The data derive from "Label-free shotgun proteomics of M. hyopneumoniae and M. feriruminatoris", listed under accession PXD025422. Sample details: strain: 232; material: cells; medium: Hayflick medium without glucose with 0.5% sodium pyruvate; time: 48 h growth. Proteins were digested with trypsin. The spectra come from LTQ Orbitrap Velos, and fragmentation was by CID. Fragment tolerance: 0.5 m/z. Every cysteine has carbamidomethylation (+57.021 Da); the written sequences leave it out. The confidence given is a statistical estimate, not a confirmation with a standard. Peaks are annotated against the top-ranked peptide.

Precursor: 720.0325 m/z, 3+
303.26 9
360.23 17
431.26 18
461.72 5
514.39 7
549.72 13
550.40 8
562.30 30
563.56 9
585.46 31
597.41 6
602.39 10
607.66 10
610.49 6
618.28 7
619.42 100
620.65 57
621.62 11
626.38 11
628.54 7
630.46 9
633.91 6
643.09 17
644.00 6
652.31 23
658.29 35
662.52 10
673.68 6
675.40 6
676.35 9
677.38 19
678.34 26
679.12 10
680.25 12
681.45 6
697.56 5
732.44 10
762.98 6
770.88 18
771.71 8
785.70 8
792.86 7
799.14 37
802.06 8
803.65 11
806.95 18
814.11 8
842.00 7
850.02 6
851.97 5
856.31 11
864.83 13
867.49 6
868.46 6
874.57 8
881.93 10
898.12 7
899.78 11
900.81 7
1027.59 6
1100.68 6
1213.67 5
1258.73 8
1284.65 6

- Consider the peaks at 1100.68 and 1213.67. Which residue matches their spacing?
  The residue mass of leucine or isoleucine (L/I) is 113.08, which matches the gap of 112.99.

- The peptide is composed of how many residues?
  Peptide length = 22 residues.

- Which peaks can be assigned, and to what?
  y2 303.26, y3 360.23, y4 431.26, y5 562.30, y6 619.42, y7 732.44, y9 874.57, y18²⁺ 881.93, b11 1100.68, b12 1213.67, b12²⁺ 607.66, b13 1284.65, b13²⁺ 643.09, b16²⁺ 770.88, b17²⁺ 799.14, b18²⁺ 864.83, y6-NH3 602.39, b7-H2O 680.25, b13-H2O²⁺ 633.91, b14²⁺ or y14-H2O²⁺ 678.34, b7-H2O+i 681.45

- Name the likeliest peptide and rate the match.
  DAPIETASSEVLAAALGMAGQR (confidence 99%)

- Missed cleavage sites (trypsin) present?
  No missed sites.

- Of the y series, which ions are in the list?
  y2, y3, y4, y5, y6, y7, y9 and y18.

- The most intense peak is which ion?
  m/z 619.42 represents y6, namely the last 6 residues (GMAGQR), charge 1+.

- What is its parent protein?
  methylmalonate-semialdehyde dehydrogenase (CoA acylating) (mmsA, Q601P8, Mesomycoplasma hyopneumoniae), residues 262 to 283.